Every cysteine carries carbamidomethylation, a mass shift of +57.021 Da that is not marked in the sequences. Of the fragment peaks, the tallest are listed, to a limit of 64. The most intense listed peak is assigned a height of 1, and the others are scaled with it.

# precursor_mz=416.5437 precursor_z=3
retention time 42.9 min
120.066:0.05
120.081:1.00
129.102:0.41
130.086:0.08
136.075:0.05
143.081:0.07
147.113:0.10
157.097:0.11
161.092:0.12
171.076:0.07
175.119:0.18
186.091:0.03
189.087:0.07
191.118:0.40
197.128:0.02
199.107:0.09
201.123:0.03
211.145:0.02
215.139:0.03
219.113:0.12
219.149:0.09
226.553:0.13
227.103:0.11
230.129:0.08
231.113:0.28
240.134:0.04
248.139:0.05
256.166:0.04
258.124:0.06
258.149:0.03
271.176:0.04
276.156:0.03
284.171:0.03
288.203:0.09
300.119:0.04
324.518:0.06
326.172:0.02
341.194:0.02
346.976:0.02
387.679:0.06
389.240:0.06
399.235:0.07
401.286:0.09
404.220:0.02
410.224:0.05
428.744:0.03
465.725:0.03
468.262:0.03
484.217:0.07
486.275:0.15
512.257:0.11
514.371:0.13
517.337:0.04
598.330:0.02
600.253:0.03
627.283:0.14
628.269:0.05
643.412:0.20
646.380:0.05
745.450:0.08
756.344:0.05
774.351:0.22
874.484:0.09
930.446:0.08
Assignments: 147.113 = y1, 284.171 = y2, 341.194 = y3, 512.257 = y5, 627.283 = y6, 774.351 = y7, 387.679 = y7++, 930.446 = y9, 465.725 = y9++, 219.113 = b2, 129.102 = y1-H2O, 130.086 = y1-NH3, 756.344 = y7-H2O, 191.118 = a2, 256.166 = internal VGV, 120.081 = immonium F
Suggested sequence: AFVGVFDGNGHK [confident, 99%]
Precursor mass error: -0.2 ppm | Matched intensity: 46% | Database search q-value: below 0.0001 | Neutral mass: 1246.609 Da | Termini: one end was not made by the enzyme | Order not shown by the fragments: A1-F2, G4-V5, G8-N9

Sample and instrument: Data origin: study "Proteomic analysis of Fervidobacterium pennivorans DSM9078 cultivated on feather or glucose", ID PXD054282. Sampled organism(s): Fervidobacterium pennivorans DSM 9078. Experimental condition: strain: DSM 9078; genome: CP003260. Proteins were proteolysed with trypsin. Which instrument? Orbitrap Exploris 480.